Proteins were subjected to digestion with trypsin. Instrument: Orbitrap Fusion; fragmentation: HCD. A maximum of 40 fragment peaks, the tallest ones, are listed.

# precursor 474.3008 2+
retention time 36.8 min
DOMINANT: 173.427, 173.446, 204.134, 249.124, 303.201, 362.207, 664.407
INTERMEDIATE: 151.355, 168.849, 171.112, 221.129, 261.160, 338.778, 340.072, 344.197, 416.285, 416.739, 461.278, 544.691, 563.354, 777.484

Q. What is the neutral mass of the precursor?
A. Mass (neutral) 946.587 Da, computed as (m/z − 1.00728) × 2.

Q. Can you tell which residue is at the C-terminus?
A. Lysine, K.

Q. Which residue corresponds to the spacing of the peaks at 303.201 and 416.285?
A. gap=113.084; residue=leucine or isoleucine (L/I); residue mass=113.084

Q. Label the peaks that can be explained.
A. 204.134 = y2, 303.201 = y3, 416.285 = y4, 563.354 = y5, 664.407 = y6, 777.484 = y7, 171.112 = b2, 344.197 = int. LTF-H2O, 362.207 = int. LTF, 461.278 = int. TFLV

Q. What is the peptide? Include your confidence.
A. GLLTFLVGK (prob. 99%)

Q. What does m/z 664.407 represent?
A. m/z: 664.407 | Ion: y6 | Description: the last 6 residues (TFLVGK), charge 1+

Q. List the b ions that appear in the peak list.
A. b2.

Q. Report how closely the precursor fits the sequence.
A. From the calculated m/z, 474.2999, an error of +2.0 ppm follows.

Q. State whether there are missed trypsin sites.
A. Count: 0.